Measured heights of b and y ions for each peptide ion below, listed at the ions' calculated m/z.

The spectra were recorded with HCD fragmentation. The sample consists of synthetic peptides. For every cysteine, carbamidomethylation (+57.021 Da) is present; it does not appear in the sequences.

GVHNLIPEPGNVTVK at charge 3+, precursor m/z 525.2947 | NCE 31
147.113	5	y(1)
246.181	1	y(2)
294.156	5	b(3)
317.687	1	b(6)++
347.229	5	y(3)
357.711	36	y(7)++
366.214	4	b(7)++
408.199	12	b(4)
446.297	2	y(4)
470.759	12	y(9)++
521.283	44	b(5)
560.340	1	y(5)
617.362	16	y(6)
634.367	39	b(6)
714.414	100	y(7)
843.457	6	y(8)
860.462	4	b(8)
940.510	29	y(9)

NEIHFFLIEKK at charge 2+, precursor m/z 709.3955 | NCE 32
147.113	36	y(1)
244.093	100	b(2)
275.208	57	y(2)
357.177	29	b(3)
404.250	22	y(3)
494.236	39	b(4)
517.334	14	y(4)
531.311	50	y(8)++
587.853	25	y(9)++
630.419	13	y(5)
641.304	32	b(5)
652.374	5	y(10)++
777.487	37	y(6)
788.373	37	b(6)
901.457	44	b(7)
924.555	59	y(7)
1014.541	22	b(8)
1061.614	67	y(8)
1143.583	20	b(9)
1174.698	13	y(9)
1271.678	4	b(10)

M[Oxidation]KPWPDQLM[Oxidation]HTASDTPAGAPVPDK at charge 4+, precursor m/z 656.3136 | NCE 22
147.113	1	y(1)
276.138	1	b(2)
278.160	3	y(5)++
359.193	3	y(3)
426.235	16	y(9)++
476.759	1	y(10)++
555.314	8	y(5)
557.582	1	b(14)+++
575.282	1	y(17)+++
591.264	4	b(15)+++
613.307	1	y(13)++
623.615	1	b(16)+++
626.351	1	y(6)
647.294	5	b(17)+++
648.797	1	b(10)++
656.323	100	b(5)
666.301	2	b(18)+++
683.372	8	y(7)
689.980	1	b(19)+++
734.839	1	b(12)++
754.409	3	y(8)
778.355	1	b(13)++
783.039	1	y(22)+++
787.705	1	b(22)+++
835.869	3	b(14)++
851.462	3	y(9)
886.393	11	b(15)++
970.438	1	b(17)++
998.948	2	b(18)++
1034.467	1	b(19)++

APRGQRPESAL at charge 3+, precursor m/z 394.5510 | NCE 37
132.102	65	y(1)
169.097	3	b(2)
203.139	5	y(2)
333.693	24	b(6)++
382.220	9	b(4)
419.214	2	y(4)
446.741	100	b(8)++
490.257	66	b(9)++
510.278	6	b(5)
525.776	10	b(10)++
555.804	3	y(10)++
666.379	3	b(6)
892.475	1	b(8)
979.507	5	b(9)

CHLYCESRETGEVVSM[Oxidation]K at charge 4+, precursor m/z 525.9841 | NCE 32
147.113	20	y(1)
240.628	10	y(4)++
290.162	8	y(5)++
294.148	10	y(2)
298.097	38	b(2)
367.641	1	b(5)++
381.180	66	y(3)
411.181	31	b(3)
480.249	69	y(4)
553.729	2	b(8)++
574.244	7	b(4)
579.317	19	y(5)
618.250	3	b(9)++
668.774	11	b(10)++
684.327	3	y(12)++
697.285	29	b(11)++
761.806	100	b(12)++
811.340	13	b(13)++

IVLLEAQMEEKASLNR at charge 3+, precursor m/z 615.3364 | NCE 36
175.119	44	y(1)
213.160	100	b(2)
326.244	9	b(3)
489.278	17	y(4)
539.271	12	y(9)++
560.315	38	y(5)
603.301	11	y(10)++
638.819	53	y(11)++
688.410	33	y(6)
703.341	30	y(12)++
759.883	13	y(13)++
816.425	17	y(14)++
817.453	47	y(7)
946.495	43	y(8)
1077.536	71	y(9)
1205.594	15	y(10)
1276.631	11	y(11)

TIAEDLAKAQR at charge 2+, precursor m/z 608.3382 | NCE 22
175.119	6	y(1)
215.139	33	b(2)
286.176	11	b(3)
303.178	5	y(2)
374.215	18	y(3)
401.233	3	y(7)++
415.219	6	b(4)
465.754	11	y(8)++
501.272	100	y(9)++
502.310	14	y(4)
530.246	8	b(5)
557.814	7	y(10)++
573.347	20	y(5)
643.330	4	b(6)
686.431	13	y(6)
714.367	4	b(7)
801.458	18	y(7)
842.462	3	b(8)
913.499	2	b(9)
930.500	13	y(8)
1001.537	44	y(9)
1041.557	2	b(10)

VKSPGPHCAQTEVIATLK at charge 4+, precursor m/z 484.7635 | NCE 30
147.113	23	y(1)
228.171	28	b(2)
260.197	20	y(2)
273.186	3	y(5)++
315.203	10	b(3)
322.721	3	y(6)++
361.245	29	y(3)
432.213	4	b(8)++
432.282	72	y(4)
467.732	18	b(9)++
531.761	36	b(10)++
545.366	100	y(5)
582.285	28	b(11)++
644.434	90	y(6)
646.806	43	b(12)++
696.340	18	b(13)++
874.524	5	y(8)